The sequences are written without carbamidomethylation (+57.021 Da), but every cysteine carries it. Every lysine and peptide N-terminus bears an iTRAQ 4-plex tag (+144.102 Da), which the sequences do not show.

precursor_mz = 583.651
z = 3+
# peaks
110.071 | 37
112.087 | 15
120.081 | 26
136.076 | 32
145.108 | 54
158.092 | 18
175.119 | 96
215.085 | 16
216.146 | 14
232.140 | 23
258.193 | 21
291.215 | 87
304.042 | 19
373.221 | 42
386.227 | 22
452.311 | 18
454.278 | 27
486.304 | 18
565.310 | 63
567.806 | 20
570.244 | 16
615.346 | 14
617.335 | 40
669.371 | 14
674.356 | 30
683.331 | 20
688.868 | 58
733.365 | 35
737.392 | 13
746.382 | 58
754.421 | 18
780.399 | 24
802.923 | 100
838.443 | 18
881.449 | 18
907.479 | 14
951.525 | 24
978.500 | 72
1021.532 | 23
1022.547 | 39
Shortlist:
#1 LDIERPTYTNLNR | 0.99
Modified residues: only the fixed ones | Molecular formula: C73[13C]3H125N22[15N]O24 | Calculated monoisotopic mass: 1747.9339 Da | Share of listed intensity explained: 51% | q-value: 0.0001 | Cleavage: one end was not made by the enzyme
What each peak is:
175.12: y1
978.50: y8
688.87: y11²⁺
746.38: y12²⁺
145.11: intact tag
373.22: b2
617.34: y5
136.08: imm. Y
674.36: b10²⁺
780.40: y6
386.23: b5²⁺
258.19: b1
567.81: y9²⁺
486.30: b3
881.45: y7
754.42: b5-NH3
158.09: y1-NH3
112.09: imm. R-NH3
615.35: b4

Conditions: Origin (species): Mus musculus. Proteins were subjected to digestion with trypsin. Spectra were acquired on Q Exactive.